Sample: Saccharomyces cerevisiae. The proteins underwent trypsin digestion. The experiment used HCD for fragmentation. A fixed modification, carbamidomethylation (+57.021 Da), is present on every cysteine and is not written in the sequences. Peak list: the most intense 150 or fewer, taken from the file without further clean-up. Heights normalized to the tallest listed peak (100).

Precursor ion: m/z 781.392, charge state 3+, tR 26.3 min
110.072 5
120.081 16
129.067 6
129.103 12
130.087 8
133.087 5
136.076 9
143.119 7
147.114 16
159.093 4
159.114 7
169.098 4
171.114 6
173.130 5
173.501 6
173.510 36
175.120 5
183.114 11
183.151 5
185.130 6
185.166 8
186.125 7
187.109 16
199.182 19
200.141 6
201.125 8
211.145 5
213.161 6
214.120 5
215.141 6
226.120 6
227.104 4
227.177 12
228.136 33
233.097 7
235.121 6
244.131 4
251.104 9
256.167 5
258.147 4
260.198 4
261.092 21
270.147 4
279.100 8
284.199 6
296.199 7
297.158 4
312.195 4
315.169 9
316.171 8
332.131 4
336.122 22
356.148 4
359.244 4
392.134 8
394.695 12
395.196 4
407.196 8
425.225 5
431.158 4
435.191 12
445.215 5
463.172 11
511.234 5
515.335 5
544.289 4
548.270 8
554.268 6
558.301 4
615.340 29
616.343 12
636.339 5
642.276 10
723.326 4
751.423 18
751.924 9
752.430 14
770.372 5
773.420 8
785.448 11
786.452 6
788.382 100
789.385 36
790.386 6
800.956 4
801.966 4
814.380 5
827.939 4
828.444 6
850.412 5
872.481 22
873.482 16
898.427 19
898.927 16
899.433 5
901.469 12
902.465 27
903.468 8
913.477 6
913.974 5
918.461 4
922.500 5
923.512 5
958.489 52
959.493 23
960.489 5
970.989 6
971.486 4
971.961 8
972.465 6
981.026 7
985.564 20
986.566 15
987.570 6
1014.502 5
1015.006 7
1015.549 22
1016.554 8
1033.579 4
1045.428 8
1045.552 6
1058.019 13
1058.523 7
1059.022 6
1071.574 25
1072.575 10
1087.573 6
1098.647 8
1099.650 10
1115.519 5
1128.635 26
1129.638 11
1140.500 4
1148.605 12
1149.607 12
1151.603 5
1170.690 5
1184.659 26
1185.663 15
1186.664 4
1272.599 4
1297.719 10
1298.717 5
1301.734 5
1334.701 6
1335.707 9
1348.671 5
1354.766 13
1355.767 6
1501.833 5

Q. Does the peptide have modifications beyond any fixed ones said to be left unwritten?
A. None to report.

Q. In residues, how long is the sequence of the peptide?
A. Peptide length = 24 residues.

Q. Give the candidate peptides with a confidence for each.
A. GAVSSDGNGDGAGILLGIPHEFMK
Match probability: 99%
Other candidates: none

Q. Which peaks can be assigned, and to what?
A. 110.072 -> imm(H), 120.081 -> imm(F), 129.067 -> b2, 129.103 -> y1-18, 130.087 -> y1-17, 147.114 -> y1, 200.141 -> a3, 228.136 -> b3, 258.147 -> internal-AVS, 284.199 -> internal-GIL, 297.158 -> b4-18, 315.169 -> b4, 394.695 -> y6^2, 395.196 -> y6^2+i, 425.225 -> y3, 511.234 -> internal-PHEF, 554.268 -> y4, 642.276 -> internal-PHEFM, 770.372 -> y6-18, 788.382 -> y6, 789.385 -> y6+i, 790.386 -> y6+2i, 827.939 -> y16^2, 828.444 -> y16^2+i, 901.469 -> y7, 913.477 -> y18^2, 913.974 -> y18^2+i, 958.489 -> y8, 959.493 -> y8+i, 960.489 -> y8+2i, 970.989 -> y19^2, 971.486 -> y19^2+i, 1014.502 -> y20^2, 1015.006 -> y20^2+i, 1045.428 -> b13, 1058.019 -> y21^2, 1058.523 -> y21^2+i, 1059.022 -> y21^2+2i, 1071.574 -> y9, 1072.575 -> y9+i, 1140.500 -> b14-18, 1184.659 -> y10, 1185.663 -> y10+i, 1186.664 -> y10+2i, 1354.766 -> y12, 1355.767 -> y12+i

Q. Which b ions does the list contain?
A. b2, b3, b4 and b13.

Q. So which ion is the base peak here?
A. The peak at m/z 788.382 is assigned to y6, which represents the last 6 residues (PHEFMK), charge 1+.

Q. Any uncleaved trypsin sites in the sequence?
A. Zero.

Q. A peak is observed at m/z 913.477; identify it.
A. Ion: y18^2. m/z: 913.477. Corresponds to the last 18 residues (GNGDGAGILLGIPHEFMK), charge 2+.